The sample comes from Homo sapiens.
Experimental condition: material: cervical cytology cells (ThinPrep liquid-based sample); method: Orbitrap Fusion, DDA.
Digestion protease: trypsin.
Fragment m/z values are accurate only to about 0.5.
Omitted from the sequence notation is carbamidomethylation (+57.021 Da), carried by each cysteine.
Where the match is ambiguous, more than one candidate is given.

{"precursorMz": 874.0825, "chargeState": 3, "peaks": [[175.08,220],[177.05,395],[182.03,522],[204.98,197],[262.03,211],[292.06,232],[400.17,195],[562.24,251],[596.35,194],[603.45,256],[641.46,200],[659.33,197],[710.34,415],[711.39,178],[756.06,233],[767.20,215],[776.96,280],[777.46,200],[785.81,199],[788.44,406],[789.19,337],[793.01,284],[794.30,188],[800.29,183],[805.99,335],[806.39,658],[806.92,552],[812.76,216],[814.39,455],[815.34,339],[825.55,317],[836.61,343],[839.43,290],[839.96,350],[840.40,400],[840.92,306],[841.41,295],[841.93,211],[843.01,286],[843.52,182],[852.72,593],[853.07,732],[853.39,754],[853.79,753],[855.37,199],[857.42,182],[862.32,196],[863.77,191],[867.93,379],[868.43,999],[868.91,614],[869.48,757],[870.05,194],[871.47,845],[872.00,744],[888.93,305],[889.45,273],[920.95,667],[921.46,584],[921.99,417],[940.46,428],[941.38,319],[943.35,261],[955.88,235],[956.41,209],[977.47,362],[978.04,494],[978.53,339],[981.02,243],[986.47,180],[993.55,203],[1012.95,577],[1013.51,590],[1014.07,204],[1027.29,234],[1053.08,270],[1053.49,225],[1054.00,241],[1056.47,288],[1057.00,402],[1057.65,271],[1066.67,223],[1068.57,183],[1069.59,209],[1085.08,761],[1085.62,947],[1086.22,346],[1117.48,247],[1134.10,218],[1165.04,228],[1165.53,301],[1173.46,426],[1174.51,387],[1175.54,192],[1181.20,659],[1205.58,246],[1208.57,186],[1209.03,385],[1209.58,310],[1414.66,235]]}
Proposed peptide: GFSCGSAIVGGGKRGAFSSVSM[+15.9949]SGGAGR - probable
PTMs: oxidation on M22
Molecular formula: C107H174N36O37S2
Theoretical neutral mass: 2619.2282 Da
Precursor error: -1.0 ppm
Matched intensity: 25%
Bonds covered: 13 of 27
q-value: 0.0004
Taxon: Homo sapiens
Stretches of unproven order: K13-G27
Peaks accounted for: p-H2O^3+ at 868.43, y19^2+ at 871.47, y24^2+ at 1085.08, y20^2+ at 920.95, y26^3+ at 806.39, y22^2+ at 1013.51, y17^2+ at 814.39, y23^2+ at 1057.00, a2 at 177.05, y26^2+ at 1209.03, y21^2+ at 977.47, y25^2+ at 1165.53, y18^2+ at 843.01, b3 at 292.06, y1 at 175.08, b11 or y11-H2O at 993.55, y16^2+ at 785.81, y27^3+ at 855.37, b2 at 204.98, y5-NH3 at 400.17, b6 at 596.35